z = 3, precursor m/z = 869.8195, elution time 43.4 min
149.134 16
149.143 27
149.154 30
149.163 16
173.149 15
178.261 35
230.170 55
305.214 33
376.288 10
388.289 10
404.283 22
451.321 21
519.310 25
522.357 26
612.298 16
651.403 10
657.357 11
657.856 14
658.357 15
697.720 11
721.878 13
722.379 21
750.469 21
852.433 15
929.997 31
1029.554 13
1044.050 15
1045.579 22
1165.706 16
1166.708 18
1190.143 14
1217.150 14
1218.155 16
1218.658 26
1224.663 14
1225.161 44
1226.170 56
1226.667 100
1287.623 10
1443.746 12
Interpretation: (tmtpro)-VDK(tmtpro)VDEERYDVEAK(tmtpro)
ID confidence: 99%
Modified residues: a TMTpro tag on the N-terminus, a TMTpro tag on K3 and a TMTpro tag on K14
Molecular formula: C96[13C]21H190N22[15N]6O37
Bonds covered: 8 of 13
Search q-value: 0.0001
Protein match: Troponin I, cardiac muscle (Tnni3, P48787)
Location: 105-118
Neutral mass: 2606.437 Da
Residues the ladder does not order: K3-D5, E7-D10
Peak assignments: 305.214 [intact tag] | 376.288 [a1] | 404.283 [b1] | 451.321 [y1] | 519.310 [b2] | 522.357 [y2] | 651.403 [y3] | 657.357 [y8(2+)] | 657.856 [y8(2+)+i] | 658.357 [y8(2+)+2i] | 721.878 [y9(2+)] | 722.379 [y9(2+)+i] | 750.469 [y4] | 1165.706 [b5] | 1166.708 [b5+i]

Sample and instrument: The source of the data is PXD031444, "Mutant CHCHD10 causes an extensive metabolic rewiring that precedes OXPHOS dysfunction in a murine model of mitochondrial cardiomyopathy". Taxonomy: Mus musculus. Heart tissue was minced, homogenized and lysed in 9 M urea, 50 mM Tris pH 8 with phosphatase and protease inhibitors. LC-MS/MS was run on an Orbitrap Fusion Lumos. Protein cleavage by trypsin. Fragment spectra were generated by HCD and measured on Orbitrap Fusion Lumos.